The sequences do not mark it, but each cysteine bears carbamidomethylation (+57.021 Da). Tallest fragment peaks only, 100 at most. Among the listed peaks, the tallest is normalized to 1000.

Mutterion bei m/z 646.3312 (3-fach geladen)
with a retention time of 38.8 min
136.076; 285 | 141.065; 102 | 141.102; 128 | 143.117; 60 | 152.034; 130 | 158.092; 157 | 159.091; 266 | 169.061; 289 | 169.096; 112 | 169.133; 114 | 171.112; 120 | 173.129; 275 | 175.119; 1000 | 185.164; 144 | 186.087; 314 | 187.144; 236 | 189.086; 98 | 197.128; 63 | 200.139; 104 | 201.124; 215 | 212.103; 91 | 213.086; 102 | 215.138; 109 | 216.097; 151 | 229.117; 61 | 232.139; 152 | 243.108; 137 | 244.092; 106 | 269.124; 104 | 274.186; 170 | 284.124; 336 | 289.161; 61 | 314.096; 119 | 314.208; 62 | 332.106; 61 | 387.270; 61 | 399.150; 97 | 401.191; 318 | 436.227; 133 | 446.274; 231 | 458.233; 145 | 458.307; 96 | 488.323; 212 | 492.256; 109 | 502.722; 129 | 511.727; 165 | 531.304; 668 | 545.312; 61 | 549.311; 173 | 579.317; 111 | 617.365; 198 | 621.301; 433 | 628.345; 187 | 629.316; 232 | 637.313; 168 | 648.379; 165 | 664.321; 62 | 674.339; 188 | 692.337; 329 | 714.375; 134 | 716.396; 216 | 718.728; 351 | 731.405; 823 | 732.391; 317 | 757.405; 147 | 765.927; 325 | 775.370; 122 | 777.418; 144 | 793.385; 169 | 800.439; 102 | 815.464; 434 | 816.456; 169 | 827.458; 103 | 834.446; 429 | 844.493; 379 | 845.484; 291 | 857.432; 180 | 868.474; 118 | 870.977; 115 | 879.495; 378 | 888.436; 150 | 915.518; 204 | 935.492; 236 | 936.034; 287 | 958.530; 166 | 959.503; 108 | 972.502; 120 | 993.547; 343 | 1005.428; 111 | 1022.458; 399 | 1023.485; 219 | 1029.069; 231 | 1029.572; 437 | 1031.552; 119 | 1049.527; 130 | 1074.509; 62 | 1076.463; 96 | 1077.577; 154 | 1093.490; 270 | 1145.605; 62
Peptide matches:
#1 RTYAEATNDALNETLVR, probability 99%
Modifications: none | Calculated monoisotopic mass: 1935.9650 Da | Backbone bonds with an ion: 12 of 16 | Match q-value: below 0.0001 | Protein's organism: Frankia alni | Precursor neutral mass: 1935.972 Da | Order not fixed by the main ion series: R1-A4, N8-D9
Labelled peaks: 136.076 imm. Y; 158.092 y1-NH3; 175.119 y1; 274.186 y2; 314.208 int(TLV); 387.270 y3; 488.323 y4; 492.256 b4; 502.722 b9-H2O²⁺; 511.727 b9²⁺; 617.365 y5; 621.301 b5; 674.339 b6-H2O; 692.337 b6; 714.375 y6-NH3; 731.405 y6; 775.370 b7-H2O; 793.385 b7; 827.458 y7-NH3; 844.493 y7; 915.518 y8; 1005.428 b9-NH3; 1022.458 b9; 1076.463 b10-NH3; 1093.490 b10

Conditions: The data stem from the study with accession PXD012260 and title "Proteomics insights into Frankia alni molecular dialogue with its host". The sample is from Frankia alni ACN14a. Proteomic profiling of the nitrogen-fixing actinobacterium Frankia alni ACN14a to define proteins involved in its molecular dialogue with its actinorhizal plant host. Sample conditions: strain: ACN14a. Protein digestion was performed with trypsin. Source instrument: Q Exactive.